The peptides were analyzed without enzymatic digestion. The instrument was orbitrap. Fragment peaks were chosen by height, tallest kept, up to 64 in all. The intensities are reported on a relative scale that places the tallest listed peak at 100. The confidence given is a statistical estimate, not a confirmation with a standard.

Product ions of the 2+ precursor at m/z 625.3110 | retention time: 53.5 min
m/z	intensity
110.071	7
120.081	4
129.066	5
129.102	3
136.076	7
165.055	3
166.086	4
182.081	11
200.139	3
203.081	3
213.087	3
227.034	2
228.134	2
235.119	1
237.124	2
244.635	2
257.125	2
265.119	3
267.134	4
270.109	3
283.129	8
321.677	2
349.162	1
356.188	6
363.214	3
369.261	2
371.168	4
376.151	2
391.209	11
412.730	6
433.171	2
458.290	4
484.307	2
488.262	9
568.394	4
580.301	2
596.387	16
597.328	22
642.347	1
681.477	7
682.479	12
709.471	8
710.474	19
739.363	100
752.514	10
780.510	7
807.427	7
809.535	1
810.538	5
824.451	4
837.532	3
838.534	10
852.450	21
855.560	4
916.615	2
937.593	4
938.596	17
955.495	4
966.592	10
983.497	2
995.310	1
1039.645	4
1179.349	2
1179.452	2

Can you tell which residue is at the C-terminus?
Phenylalanine, F.

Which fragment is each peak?
166.09,y1 +F
267.13,y2 +T
391.21,b3 +RAY
488.26,b4 +P
739.36,b6 +HN
852.45,b7 +L
983.50,b8 +M
363.21,a3
824.45,a7
955.50,a8
349.16,internal PHN
110.07,imm H
120.08,imm F
136.08,imm Y

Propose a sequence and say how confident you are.
RAYPHNLMTF
P(correct): 99%
Probably mixed in: RVIGGLLAGQTY/2 at m/z 624.36, with y1 182.08, y2 283.13, b3 369.26, b6 596.39, b7 709.47, b8 780.51, b9 837.53